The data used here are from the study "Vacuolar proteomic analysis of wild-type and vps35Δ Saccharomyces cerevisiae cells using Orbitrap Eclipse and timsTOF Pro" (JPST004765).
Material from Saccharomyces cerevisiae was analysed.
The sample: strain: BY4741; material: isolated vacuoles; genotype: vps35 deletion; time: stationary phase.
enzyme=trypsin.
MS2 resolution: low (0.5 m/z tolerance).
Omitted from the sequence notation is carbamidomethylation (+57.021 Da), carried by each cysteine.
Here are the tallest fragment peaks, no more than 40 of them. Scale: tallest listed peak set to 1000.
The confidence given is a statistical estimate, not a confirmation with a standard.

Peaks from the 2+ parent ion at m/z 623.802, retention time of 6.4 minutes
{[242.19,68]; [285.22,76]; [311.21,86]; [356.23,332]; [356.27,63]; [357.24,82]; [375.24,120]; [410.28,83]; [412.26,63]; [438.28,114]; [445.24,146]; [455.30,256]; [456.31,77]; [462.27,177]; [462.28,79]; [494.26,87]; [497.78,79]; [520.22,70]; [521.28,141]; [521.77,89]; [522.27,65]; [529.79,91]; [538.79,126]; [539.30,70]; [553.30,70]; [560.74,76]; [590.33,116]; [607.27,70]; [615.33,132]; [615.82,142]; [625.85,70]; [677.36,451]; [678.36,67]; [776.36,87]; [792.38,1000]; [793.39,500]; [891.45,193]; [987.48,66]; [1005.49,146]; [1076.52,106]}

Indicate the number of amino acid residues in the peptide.
Number of residues: 12.

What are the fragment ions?
y_3 375.24, y_4 462.27, y_5 590.33, y_6 677.36, y_7 792.38, y_8 891.45, y_9 1005.49, y_10 1076.52, y_10²⁺ 538.79, b_3 242.19, b_4 356.23, b_5 455.30, y_4-NH3 445.24, y_9-H2O 987.48, y_9-H2O²⁺ 494.26, y_10-H2O²⁺ 529.79, b_5-NH3 438.28, b_6-NH3 553.30, b_5 iso1 456.31, y_6 iso1 678.36, y_7 iso1 793.39

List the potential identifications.
AVANVDSQSNNK
Match probability: 99%
Other contenders: -

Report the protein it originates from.
ARS-binding factor 1 (ABF1, P14164), residues 250 to 261.